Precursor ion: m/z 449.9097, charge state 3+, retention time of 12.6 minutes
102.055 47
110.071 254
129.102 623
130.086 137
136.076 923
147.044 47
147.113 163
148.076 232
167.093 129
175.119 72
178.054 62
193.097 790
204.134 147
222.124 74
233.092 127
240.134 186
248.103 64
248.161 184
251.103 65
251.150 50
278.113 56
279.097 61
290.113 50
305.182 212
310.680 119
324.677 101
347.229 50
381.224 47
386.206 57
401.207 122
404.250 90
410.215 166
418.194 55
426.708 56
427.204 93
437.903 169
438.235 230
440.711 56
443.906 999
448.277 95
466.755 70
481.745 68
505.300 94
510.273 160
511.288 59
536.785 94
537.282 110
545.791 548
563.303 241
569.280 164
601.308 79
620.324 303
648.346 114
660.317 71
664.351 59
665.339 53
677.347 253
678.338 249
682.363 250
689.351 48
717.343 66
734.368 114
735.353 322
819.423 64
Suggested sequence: EKASLHLNNH[+57.0215]K
Certainty: medium, 70%
Measured neutral mass: 1346.707 Da
Peak identities:
| m/z | ion |
|---|---|
| 102.055 | a(1) |
| 110.071 | immonium H |
| 129.102 | y(1)-H2O |
| 130.086 | y(1)-NH3 |
| 147.113 | y(1) |
| 240.134 | b(2)-H2O |
| 324.677 | b(6)-H2O(2+) |
| 410.215 | y(6)(2+) |
| 443.906 | parent-H2O(3+) |
| 466.755 | y(7)(2+) |
| 510.273 | y(8)(2+) |
| 511.288 | b(5)-H2O |
| 536.785 | y(9)-H2O(2+) |
| 537.282 | y(9)-NH3(2+) |
| 545.791 | y(9)(2+) |
| 569.280 | y(4) |
| 601.308 | b(10)(2+) |
| 648.346 | b(6)-H2O |
| 665.339 | y(5)-NH3 |
| 682.363 | y(5) |
| 819.423 | y(6) |

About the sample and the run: Material from Caenorhabditis elegans was analysed. Sample conditions: treatment: BS3 cross-linking; dose: 0.5 mM BS3; extract: in-gel trypsin digest of cross-linked bands. Peptides were produced with trypsin as the protease. The spectra were recorded on Orbitrap Ascend.